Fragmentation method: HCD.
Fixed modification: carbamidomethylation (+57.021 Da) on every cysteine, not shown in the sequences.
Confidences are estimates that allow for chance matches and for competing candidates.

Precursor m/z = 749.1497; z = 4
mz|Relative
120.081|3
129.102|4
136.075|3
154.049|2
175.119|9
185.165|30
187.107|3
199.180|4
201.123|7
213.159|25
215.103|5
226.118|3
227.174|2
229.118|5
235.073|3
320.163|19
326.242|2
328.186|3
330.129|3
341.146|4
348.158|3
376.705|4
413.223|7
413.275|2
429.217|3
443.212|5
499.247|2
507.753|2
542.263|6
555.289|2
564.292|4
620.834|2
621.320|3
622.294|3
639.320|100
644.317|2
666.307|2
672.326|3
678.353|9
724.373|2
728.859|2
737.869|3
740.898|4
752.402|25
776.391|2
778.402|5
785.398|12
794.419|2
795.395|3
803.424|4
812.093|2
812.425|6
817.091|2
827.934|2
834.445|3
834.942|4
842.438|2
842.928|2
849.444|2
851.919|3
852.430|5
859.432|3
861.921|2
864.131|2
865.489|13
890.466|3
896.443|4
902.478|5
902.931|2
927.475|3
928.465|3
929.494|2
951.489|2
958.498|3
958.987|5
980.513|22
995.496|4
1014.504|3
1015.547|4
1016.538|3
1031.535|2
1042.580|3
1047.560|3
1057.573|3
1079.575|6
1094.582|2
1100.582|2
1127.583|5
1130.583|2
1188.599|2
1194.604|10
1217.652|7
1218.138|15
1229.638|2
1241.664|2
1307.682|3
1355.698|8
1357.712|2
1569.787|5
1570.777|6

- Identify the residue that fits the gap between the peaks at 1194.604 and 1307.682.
  Subtraction gives 113.078, which matches the residue mass of leucine or isoleucine (L/I) (113.084).

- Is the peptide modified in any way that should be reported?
  Yep: oxidation on M5.

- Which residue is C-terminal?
  Arginine, symbol R.

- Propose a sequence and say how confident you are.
  IVISM(ox)PQDFRPVSSIIDVDILPETHR
Confidence in the match: 99%

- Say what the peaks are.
  y1 175.119
y3 413.223
y4 542.263
y5 639.320
y5 2+ 320.163
y6 752.402
y6 2+ 376.705
y7 865.489
y8 980.513
y9 1079.575
y10 1194.604
y11 1307.682
y18 2+ 1047.560
y21 2+ 1217.652
y21 3+ 812.093
b2 213.159
b3 326.242
b4 413.275
y5-NH3 622.294
b14-H2O 2+ 778.402
b15-H2O 2+ 834.942
b22-NH3 2+ 1218.138
a2 185.165
internal-VS 187.107
internal-II-CO 199.180
internal-IS 201.123
internal-DV 215.103
internal-PQ 226.118
internal-II 227.174
internal-ID 229.118
internal-SM(ox) 235.073
internal-IDV 328.186
internal-DVD 330.129
internal-PQD 341.146
internal-ISM(ox) 348.158
internal-IDVD 443.212
internal-PQDFR 644.317
F immonium 120.081
y21 3+ isotope 812.425

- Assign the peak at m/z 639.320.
  The m/z 639.320 peak is y5, meaning the last 5 residues (PETHR), charge 1+.

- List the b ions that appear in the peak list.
  b2, b3 and b4.